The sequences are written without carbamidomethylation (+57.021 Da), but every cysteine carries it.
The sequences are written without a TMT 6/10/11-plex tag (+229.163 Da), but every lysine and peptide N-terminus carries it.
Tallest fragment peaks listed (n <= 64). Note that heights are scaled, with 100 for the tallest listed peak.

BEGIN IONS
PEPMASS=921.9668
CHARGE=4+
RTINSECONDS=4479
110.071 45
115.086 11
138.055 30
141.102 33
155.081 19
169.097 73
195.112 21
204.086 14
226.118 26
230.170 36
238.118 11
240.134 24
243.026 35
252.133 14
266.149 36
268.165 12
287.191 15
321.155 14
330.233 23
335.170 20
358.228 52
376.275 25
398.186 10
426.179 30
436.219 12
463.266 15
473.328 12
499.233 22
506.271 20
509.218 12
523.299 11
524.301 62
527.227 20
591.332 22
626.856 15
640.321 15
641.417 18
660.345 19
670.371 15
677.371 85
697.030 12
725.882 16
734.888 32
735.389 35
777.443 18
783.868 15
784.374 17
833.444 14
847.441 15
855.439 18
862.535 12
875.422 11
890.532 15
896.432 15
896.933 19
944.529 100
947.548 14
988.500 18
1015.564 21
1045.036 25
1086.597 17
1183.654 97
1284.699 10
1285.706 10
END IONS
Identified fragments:
523.299,y(5)
677.371,y(7)
944.529,y(10)
1015.564,y(11)
1086.597,y(12)
1183.654,y(13)
1284.699,y(14)
855.439,y(18)^2
287.191,b(1)
358.228,b(2)
875.422,b(7)
988.500,b(8)
640.321,b(11)^2
896.432,b(16)^2
506.271,y(5)-NH3
660.345,y(7)-NH3
524.301,b(4)-H3PO4
777.443,b(7)-H3PO4
890.532,b(8)-H3PO4
947.548,b(9)-H3PO4
591.332,b(11)-H3PO4^2
626.856,b(12)-H3PO4^2
670.371,b(13)-H3PO4^2
734.888,b(14)-H3PO4^2
847.441,b(16)-H3PO4^2
330.233,a(2)
141.102,int AP-CO
155.081,int PG
169.097,int AP
195.112,int PP
226.118,int PQ
240.134,int PAA
252.133,int PGP
266.149,int APP
268.165,int LGP
426.179,int PPAC
527.227,int PPACT
110.071,H immonium
230.170,cleaved tag
735.389,b(14)-H3PO4^2+i
896.933,b(16)^2+i
1285.706,y(14)+i
Candidate: GAPS(+79.97)PGVLGPHASEPQLAPPACTPAAPAVPGPPGPR [0.99]
Elemental formula: C158[13C]4H256N44[15N]O49PS | Calculated mass: 3683.8486 Da | Explained intensity: 76% | Bond coverage: 14 of 35 | Protein: Serine/threonine-protein kinase PAK 4 (PAK4, O96013) | Species: Homo sapiens | Measured neutral mass: 3683.838 Da | Order not fixed by the main ion series: P3-V7, G9-H11, A12-Q16, L17-A18, P19-C22, P27-V29, P30-G31, P32-R36

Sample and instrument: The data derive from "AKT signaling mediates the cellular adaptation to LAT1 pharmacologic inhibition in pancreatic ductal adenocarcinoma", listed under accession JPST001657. The sample material stems from Homo sapiens. The proteins were cleaved with trypsin. Note that the instrument was Q Exactive.